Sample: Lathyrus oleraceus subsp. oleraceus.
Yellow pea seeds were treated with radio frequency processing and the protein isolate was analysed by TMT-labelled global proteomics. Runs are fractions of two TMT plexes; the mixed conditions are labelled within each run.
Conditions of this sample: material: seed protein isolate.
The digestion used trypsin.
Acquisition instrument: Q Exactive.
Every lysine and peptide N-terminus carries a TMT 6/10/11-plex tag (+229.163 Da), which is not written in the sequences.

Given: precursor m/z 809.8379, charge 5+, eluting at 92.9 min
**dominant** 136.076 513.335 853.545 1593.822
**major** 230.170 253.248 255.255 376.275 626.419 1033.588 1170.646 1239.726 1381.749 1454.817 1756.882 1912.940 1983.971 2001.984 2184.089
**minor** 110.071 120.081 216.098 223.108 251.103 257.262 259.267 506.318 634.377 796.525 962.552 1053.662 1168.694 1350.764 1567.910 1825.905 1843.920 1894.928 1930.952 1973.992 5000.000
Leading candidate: YLQINTAHPNPDYSSAISYLISQADSIGGILHK (prob. 99%)
Modifications: only the fixed ones | Calculated monoisotopic mass: 4044.1362 Da | Explained intensity: 88% | Protein match: N-acyl-aliphatic-L-amino acid amidohydrolase (KIW84_022447, A0A9D4YEF2) | Location: 43-75 | Order taken from the database: Y1-L2, I4-T6, P9-N10, P11-D12, I17-L20, S22-Q23, S26-I27, G29-I30
Identified fragments: 1593.82 b12, 136.08 Y immonium, 853.55 y6, 513.34 y2, 1170.65 b8, 376.28 y1, 1381.75 b10, 1912.94 b15-H2O, 626.42 y3, 2001.98 b16, 1756.88 b13, 2184.09 b18-H2O, 230.17 intact tag, 1033.59 b7, 1454.82 y12, 1983.97 b16-H2O, 1239.73 y10, 110.07 H immonium, 1825.91 b14-H2O, 1053.66 y8, 1168.69 y9, 634.38 b3, 1930.95 b15, 216.10 int. NT, 962.55 b6, 251.10 int. YS, 1843.92 b14, 1567.91 y13, 506.32 b2, 796.53 y5, 223.11 int. YS-CO, 1973.99 a16, 1350.76 y11-NH3